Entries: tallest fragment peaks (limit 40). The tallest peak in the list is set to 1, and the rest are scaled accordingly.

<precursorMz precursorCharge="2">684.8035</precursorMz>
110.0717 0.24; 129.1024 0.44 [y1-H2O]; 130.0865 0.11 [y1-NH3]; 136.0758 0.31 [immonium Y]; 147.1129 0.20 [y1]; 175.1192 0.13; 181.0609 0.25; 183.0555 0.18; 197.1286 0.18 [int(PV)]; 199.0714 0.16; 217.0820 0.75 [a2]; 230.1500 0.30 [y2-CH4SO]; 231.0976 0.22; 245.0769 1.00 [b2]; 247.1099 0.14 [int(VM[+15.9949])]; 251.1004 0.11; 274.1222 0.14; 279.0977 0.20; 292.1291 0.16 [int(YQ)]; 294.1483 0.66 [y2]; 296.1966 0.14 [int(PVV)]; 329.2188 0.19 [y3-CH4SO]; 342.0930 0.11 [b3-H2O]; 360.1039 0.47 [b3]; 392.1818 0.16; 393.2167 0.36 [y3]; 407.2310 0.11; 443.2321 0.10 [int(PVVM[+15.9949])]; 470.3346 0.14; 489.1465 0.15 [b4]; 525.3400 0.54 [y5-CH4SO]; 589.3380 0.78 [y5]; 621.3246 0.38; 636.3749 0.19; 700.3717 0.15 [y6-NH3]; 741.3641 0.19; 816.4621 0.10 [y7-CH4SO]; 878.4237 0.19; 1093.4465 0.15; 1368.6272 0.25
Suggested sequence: DEDEYQPVVM[+15.9949]K, very strong, 99%
PTMs: oxidation on M10; Elemental formula: C58H89N13O23S; Matched intensity: 69%; Backbone bonds with an ion: 7 of 10; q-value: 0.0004; Order not shown by the fragments: D1-E2, Y5-Q6, P7-V8

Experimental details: Species in the dataset: Spodoptera frugiperda and Trichoplusia ni. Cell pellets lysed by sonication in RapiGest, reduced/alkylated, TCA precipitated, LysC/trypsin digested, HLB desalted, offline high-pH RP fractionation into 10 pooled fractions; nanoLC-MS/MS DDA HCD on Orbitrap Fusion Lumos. Conditions of this sample: strain: Sf21; material: cells; extract: tryptic peptides, high pH reversed-phase prefractionated; method: MaxQuant Andromeda peak list, HCD FTMS. Cleavage enzyme: trypsin. Charge deconvolution was applied to those fragments whose charge was readable.